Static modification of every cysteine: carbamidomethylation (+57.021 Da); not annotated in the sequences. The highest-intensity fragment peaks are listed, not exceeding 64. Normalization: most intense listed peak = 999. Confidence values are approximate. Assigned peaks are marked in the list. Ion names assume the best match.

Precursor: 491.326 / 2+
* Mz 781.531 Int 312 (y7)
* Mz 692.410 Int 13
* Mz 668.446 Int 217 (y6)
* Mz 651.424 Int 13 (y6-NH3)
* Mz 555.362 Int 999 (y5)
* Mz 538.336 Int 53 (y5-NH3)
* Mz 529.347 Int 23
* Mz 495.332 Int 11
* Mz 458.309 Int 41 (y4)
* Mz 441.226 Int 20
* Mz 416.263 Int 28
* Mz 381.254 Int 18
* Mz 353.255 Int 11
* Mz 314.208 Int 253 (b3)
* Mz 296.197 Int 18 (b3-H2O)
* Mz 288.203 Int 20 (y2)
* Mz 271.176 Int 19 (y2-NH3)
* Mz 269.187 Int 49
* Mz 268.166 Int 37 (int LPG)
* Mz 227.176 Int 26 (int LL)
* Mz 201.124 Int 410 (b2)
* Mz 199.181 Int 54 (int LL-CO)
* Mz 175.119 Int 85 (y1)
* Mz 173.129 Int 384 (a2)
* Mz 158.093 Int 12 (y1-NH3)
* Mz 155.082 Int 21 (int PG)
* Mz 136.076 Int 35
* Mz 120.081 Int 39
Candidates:
1) SLLLPGILR, almost certain, 99%
Elemental formula: C46H84N12O11
Taxon: Trypanosoma brucei
Measured neutral mass: 980.637 Da

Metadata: Sampled organism(s): Trypanosoma brucei. Experimental condition: material: cells; time: bloodstream form. The peptides come from proteins digested with trypsin. Data acquired on Q Exactive. Fragments with a clear isotope pattern were recalculated as singly charged ions.